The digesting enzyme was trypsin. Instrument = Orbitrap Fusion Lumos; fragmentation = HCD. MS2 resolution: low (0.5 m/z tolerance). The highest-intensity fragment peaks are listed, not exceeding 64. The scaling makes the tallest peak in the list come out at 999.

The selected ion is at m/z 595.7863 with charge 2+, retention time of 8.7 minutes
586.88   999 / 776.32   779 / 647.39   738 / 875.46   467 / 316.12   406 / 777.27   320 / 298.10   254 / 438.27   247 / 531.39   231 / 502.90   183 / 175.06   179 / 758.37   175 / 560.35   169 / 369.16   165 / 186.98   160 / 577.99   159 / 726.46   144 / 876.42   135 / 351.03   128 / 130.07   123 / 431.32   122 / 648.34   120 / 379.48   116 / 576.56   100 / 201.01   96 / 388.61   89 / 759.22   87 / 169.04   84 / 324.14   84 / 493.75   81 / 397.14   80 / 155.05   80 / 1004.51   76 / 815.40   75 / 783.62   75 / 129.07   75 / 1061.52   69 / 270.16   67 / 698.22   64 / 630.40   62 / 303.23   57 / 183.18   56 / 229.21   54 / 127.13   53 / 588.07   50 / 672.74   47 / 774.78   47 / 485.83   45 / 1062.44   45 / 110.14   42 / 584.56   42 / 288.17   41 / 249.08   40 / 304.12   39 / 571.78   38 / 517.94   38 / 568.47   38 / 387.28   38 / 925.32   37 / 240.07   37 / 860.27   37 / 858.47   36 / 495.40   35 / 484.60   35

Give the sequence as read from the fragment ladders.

Neutral mass 1189.558 Da (precursor m/z 595.7863, 2+).

The y-ion series, read from the C-terminus, with a start of 19.018 (water plus a proton):
y1 175.06: +156.04 = R
y2 303.23: +128.17 = K/Q
y3 431.32: +128.09 = K/Q
y4 560.35: +129.03 = E
y5 647.39: +87.04 = S
y6 776.32: +128.93 = E
y7 875.46: +99.14 = V
y8 1004.51: +129.05 = E
y9 1061.52: +57.01 = G
Gap between the last y ion and the whole peptide (MH+): 129.05 = E

b series, read from the N-terminus, beginning at a proton (1.007):
b ion 186.98: +185.97 = perhaps W, or A + D, or E + G, or S + V (order unknown)
b ion 316.12: +129.14 = E

The peptide assignment is EGEVESEQKR, for which the calculated mass is 1189.557 Da. Caveat: nothing in these steps tells K from Q.

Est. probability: 0.99
Labelled peaks:
175.06: y1
303.23: y2
431.32: y3
560.35: y4
647.39: y5
324.14: y5^2
776.32: y6
388.61: y6^2
875.46: y7
438.27: y7^2
1004.51: y8
502.90: y8^2
1061.52: y9
531.39: y9^2
186.98: b2
316.12: b3
630.40: y5-NH3
758.37: y6-H2O
858.47: y7-NH3
493.75: y8-H2O^2
169.04: b2-H2O
298.10: b3-H2O
397.14: b4-H2O
288.17: a3
387.28: a4
586.88: precursor-H2O^2
648.34: y5 isotope
759.22: y6-H2O isotope
777.27: y6 isotope
876.42: y7 isotope
1062.44: y9 isotope